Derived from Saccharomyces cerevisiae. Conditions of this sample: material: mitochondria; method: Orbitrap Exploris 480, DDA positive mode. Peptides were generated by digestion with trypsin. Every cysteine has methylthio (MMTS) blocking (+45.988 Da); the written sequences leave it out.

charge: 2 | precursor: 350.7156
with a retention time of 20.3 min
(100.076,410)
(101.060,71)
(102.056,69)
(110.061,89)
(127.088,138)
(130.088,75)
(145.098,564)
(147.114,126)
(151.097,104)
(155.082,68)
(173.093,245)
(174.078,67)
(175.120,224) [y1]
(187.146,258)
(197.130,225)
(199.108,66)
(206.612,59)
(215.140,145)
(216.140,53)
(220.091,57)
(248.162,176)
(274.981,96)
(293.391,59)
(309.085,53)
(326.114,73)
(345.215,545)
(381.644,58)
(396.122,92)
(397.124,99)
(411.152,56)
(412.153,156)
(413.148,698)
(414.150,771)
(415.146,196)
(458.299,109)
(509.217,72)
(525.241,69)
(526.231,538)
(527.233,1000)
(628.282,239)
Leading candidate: VAAGRAR, 0.60